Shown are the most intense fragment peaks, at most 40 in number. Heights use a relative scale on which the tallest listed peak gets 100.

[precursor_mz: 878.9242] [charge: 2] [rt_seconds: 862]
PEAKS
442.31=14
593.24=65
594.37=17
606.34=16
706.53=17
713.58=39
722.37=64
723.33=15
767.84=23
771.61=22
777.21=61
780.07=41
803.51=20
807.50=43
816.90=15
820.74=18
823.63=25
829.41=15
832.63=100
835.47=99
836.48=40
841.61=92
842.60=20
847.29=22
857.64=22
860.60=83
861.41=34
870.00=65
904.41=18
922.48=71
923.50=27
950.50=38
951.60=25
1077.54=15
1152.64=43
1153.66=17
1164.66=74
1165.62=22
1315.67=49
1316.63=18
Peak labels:
m/z 593.24: y5+
m/z 835.47: y7+
m/z 950.50: y8+
m/z 1152.64: y10+
m/z 1315.67: y11+
m/z 722.37: y12++
m/z 780.07: y13++
m/z 829.41: y14++
m/z 442.31: b4+
m/z 807.50: b7+
m/z 922.48: b8+
m/z 1164.66: b10+
m/z 841.61: b14++
m/z 904.41: b8-H2O+
m/z 870.00: p-H2O++
m/z 594.37: y5+ isotope
m/z 836.48: y7+ isotope
m/z 923.50: b8+ isotope
m/z 951.60: y8+ isotope
m/z 1153.66: y10+ isotope
m/z 1165.62: b10+ isotope
m/z 1316.63: y11+ isotope
Interpretation: VVDKYSDDNKPYKEG
Probability correct: 99%
PTMs: none
Theoretical neutral mass: 1755.8315 Da
Explained intensity: 63%
Cleavages seen: 9 of 14
Protein: Uncharacterized leukocidin-like protein 2 (SAV2005, Q931I5)
Protein's organism: Staphylococcus aureus
Precursor neutral mass: 1755.834 Da

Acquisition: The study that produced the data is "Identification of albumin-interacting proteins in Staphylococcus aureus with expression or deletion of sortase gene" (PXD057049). The sample was obtained from Staphylococcus aureus. Experimental condition: genotype: wild type; treatment: albumin bait; extract: albumin pull-down. The protein sample was treated with trypsin for digestion. MS2 spectra: CID, acquired on LTQ Orbitrap Elite. Low-resolution MS/MS; allow 0.5 m/z on fragment masses.